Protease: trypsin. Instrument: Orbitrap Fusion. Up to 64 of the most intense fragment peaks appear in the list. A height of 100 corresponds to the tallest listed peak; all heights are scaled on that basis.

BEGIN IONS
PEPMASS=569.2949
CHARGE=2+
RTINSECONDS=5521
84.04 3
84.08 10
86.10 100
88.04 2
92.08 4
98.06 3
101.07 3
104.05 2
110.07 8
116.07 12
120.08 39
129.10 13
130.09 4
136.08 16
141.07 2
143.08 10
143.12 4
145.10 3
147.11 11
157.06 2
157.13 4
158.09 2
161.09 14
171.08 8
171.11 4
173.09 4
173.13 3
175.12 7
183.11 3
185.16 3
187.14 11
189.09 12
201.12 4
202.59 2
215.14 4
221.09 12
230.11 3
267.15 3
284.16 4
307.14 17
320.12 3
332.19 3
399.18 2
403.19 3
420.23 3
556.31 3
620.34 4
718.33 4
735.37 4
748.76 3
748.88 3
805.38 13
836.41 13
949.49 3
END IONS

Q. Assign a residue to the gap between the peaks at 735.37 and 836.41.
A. The match is threonine (T): gap 101.04, residue mass 101.05.

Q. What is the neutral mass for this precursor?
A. 1136.575 Da, obtained as 2 × (m/z − 1.00728).

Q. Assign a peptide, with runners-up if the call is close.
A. STLTDSLIC(cam)K
Confidence: 99%

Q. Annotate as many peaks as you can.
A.
84.08  K-NH3 immonium
86.10  L/I immonium
88.04  D immonium
129.10  y1-H2O
130.09  y1-NH3
147.11  y1
161.09  a2
171.08  b2-H2O
173.13  int(SL-CO)
183.11  int(SL-H2O)
187.14  int(TL-CO)
189.09  b2
201.12  int(SL)
215.14  int(TL)
284.16  b3-H2O
307.14  y2
420.23  y3
620.34  y5
735.37  y6
836.41  y7
949.49  y8

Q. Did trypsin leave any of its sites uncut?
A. Zero missed sites.

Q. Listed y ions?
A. y1, y2, y3, y5, y6, y7 and y8.

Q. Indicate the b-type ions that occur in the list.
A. b2.